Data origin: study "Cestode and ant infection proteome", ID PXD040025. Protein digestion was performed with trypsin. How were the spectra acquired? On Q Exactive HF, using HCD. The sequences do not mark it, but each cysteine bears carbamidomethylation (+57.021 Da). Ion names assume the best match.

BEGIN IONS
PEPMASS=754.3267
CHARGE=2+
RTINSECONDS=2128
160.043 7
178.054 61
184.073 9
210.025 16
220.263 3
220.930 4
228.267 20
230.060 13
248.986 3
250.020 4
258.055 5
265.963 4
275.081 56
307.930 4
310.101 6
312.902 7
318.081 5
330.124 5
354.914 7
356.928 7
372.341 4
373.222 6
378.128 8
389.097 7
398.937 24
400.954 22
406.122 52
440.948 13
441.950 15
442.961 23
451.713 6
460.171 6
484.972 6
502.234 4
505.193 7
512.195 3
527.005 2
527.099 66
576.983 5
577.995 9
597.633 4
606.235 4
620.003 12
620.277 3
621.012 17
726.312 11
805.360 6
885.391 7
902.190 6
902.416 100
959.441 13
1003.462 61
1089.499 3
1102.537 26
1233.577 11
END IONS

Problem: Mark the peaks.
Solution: 902.416 (y8), 1003.462 (y9), 275.081 (b2), 406.122 (b3), 1102.537 (y10), 1233.577 (y11), 378.128 (a3), 885.391 (y8-NH3), 505.193 (b4), 389.097 (b3-NH3), 805.360 (y7), 373.222 (y3), 451.713 (y8^2), 258.055 (b2-NH3), 606.235 (b5), 502.234 (y9^2), 620.277 (y5)

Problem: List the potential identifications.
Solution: CNMVTPGQSCPTR [99%]

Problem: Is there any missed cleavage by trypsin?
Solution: It has none.